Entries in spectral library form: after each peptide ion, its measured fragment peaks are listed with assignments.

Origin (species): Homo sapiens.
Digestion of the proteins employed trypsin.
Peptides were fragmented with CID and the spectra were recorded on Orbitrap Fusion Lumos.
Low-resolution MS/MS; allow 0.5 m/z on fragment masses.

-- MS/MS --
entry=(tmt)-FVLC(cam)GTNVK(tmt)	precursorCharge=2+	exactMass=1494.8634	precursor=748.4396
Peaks
230.20,27
306.17,11
349.25,19 <a1>
376.30,56 <y1>
377.23,69 <b1>
405.22,12
448.27,19 <a2>
456.33,24
473.32,14
474.31,10
475.40,26 <y2>
476.35,79 <b2>
518.29,10
520.31,11
561.43,8 <a3>
589.41,88 <y3 or b3>
590.30,8
617.38,11
658.34,13
668.17,8
669.47,8
690.49,17 <y4>
692.50,11
695.19,36
702.96,13
712.43,19
715.47,8
716.42,16
717.60,16
718.51,8
721.47,20 <a4>
725.38,9
726.53,29
727.37,12
728.34,9
730.50,55
731.81,31
732.97,11
736.32,10
739.68,57 <p-H2O 2+>
781.36,11
806.41,12 <b5>
814.08,19
863.62,29
879.50,8 <a6>
890.39,12
894.54,15
907.50,100 <y6>
908.46,9 <y6 isotope>
920.13,36
969.65,42
1020.57,97 <y7>
1021.49,37
1022.43,11
1023.53,12
1119.62,59 <y8>
1120.56,50
1138.60,8
1266.70,32
1337.70,53
1338.69,56
1339.68,24
1340.72,37
1341.73,38
Assignment confidence: 0.99

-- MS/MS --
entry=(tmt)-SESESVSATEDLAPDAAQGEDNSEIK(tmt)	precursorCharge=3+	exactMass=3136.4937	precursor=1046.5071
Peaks
376.32,16 <y1>
377.22,5 <y1 isotope>
483.23,6
489.33,12 <y2>
504.12,6
554.26,6 <b9 2+>
618.41,7 <y3>
667.55,7
676.76,7
723.97,5
732.65,5
733.33,10
768.62,19 <b13 2+>
769.45,8
793.29,9
794.03,11
802.19,100 <y13 2+>
802.88,49
803.58,5
837.70,23 <y14 2+>
838.44,17
848.38,24 <b6>
849.41,16 <b6 isotope>
850.32,6
894.71,5
934.54,8 <y6>
935.42,13 <b7>
936.51,7
945.69,6 <b17 2+>
951.75,6
993.57,5
1006.46,9 <b8>
1007.49,11
1015.48,6
1025.41,8
1102.75,5
1120.58,20 <y8>
1121.53,25
1122.51,12
1227.47,6
1228.47,10
1229.47,6
1237.58,5
1248.56,6 <y9>
1249.61,7
1261.40,8
1319.62,5 <y10>
1320.65,8
1352.56,8
1373.25,6
1382.40,23
1464.66,19 <b12>
1465.64,22 <b12 isotope>
1466.65,14
1535.72,54 <b13>
1536.68,86
1537.66,46
1538.63,5
1585.77,6 <y13-NH3>
1586.62,5 <y13-NH3 isotope>
1602.71,23 <y13>
1603.71,40
1604.72,24
1674.75,6
Assignment confidence: 0.99

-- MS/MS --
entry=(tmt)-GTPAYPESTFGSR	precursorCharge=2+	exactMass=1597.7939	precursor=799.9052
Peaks
287.21,8 <b1>
344.16,7
360.25,15 <a2>
361.27,3
376.30,3
388.21,24 <b2>
389.22,12
417.20,8
516.25,7
528.31,4 <a4>
556.33,12 <b4>
557.29,10
587.31,5
588.36,3
654.30,22 <y6>
655.35,18
691.35,11 <a5>
692.35,9
719.43,35 <b5>
720.38,25
742.85,3
767.51,5
768.45,18
769.42,6
770.40,3
772.40,4
776.39,10
778.38,61
779.31,7
782.38,19
783.20,5
783.88,12
785.18,5
791.41,50
863.36,4 <y8-NH3>
880.41,26 <y8>
881.40,35
942.49,3
945.45,14 <b7>
946.51,21
1012.51,4
1013.51,8
1032.45,4 <b8>
1043.44,3 <y9>
1044.46,8
1083.53,9
1084.49,19
1115.53,6 <b9-H2O>
1116.50,3 <b9-H2O isotope>
1133.55,4 <b9>
1134.59,6
1211.53,23 <y11>
1212.61,100
1281.67,6
1313.56,9
1370.61,10
1397.61,3
1424.62,4 <b12>
1425.65,7
1441.66,19
1442.64,19
1443.67,11
1444.67,14
1445.65,10
Assignment confidence: 0.99

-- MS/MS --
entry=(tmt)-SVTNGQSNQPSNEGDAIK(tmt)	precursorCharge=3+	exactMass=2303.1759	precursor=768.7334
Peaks
376.26,63 <y1>
377.24,12 <y1 isotope>
416.28,7 <b2>
428.17,4
489.38,31 <y2>
490.35,10 <y2 isotope>
491.57,4
517.41,9 <b3>
518.23,4 <b3 isotope>
556.16,9
560.37,18 <y3>
561.37,7 <y3 isotope>
564.59,16
565.32,6
571.64,14
573.51,81 <b9 2+>
574.29,5
580.55,100 <y9 2+>
600.19,7
631.38,8 <b4>
635.67,5
644.60,12 <y10 2+>
671.27,7 <b5-NH3>
675.42,8 <y4>
701.69,8
732.43,29 <y5>
733.40,12 <y5 isotope>
736.30,4
736.95,16
745.21,17 <y12 2+>
751.43,9
752.42,4
757.36,16
760.14,4
778.43,9
784.36,8
787.21,39 <b13 2+>
816.34,24 <b6>
817.40,12 <b6 isotope>
837.67,4
855.65,4
861.45,8 <y6>
862.45,5 <y6 isotope>
864.52,10
873.23,9 <b15 2+>
891.58,9
894.91,4
900.13,29
903.46,8 <b7>
904.37,5 <b7 isotope>
908.77,50 <b16 2+>
956.64,21
964.81,8
965.43,62 <b17 2+>
1017.49,10 <b8>
1018.44,7 <b8 isotope>
1128.48,4
1129.45,5
1142.53,5 <y9-NH3>
1145.56,53 <b9>
1146.51,50
1147.45,5
1159.58,32 <y9>
1160.57,38
Assignment confidence: 0.99